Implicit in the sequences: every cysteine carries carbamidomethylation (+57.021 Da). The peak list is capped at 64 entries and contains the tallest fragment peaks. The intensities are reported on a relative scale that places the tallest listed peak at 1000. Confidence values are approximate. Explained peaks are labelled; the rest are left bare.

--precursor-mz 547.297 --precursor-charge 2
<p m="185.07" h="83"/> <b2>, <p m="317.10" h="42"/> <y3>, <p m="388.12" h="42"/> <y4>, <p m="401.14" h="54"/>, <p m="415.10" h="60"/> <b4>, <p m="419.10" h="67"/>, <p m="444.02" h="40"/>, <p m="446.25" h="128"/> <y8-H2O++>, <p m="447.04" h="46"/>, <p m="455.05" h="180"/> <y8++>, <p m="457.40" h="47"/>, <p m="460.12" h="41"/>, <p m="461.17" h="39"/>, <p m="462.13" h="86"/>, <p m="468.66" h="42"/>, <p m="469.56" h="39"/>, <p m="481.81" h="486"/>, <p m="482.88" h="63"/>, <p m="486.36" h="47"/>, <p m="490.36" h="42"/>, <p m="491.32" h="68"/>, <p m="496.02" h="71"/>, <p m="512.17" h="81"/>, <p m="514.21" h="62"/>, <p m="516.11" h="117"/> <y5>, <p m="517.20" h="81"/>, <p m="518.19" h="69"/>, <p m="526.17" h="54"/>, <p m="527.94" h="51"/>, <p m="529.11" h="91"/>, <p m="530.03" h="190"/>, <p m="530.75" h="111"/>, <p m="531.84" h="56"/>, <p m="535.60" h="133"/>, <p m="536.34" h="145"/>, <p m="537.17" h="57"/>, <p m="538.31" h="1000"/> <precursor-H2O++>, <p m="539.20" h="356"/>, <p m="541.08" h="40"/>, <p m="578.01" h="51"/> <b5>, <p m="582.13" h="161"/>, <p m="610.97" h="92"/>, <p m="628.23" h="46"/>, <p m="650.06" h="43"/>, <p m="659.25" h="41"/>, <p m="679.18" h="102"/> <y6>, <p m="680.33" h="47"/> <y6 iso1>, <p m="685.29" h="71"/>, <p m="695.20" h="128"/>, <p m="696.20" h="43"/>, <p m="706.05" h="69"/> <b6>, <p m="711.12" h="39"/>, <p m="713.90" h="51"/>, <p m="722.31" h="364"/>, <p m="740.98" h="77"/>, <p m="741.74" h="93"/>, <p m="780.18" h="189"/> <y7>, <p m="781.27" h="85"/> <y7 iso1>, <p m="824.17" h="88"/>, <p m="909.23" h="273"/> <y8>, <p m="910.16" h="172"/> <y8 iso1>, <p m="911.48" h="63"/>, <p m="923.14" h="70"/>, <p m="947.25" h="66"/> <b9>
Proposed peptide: ALETYQAGLK (very high, 99%)
Modified residues: none
Elemental formula: C49H80N12O16
Theoretical neutral mass: 1092.5815 Da
Bonds covered: 7 of 9
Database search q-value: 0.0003
Order taken from the database: A1-L2, G8-L9

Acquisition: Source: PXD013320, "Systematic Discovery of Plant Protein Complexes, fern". Source organism: Ceratopteris richardii. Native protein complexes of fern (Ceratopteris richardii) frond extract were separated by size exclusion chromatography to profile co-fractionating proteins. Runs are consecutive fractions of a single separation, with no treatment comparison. The digestion used trypsin. Instrument for these spectra: Orbitrap Fusion. Fragment tolerance: 0.5 m/z.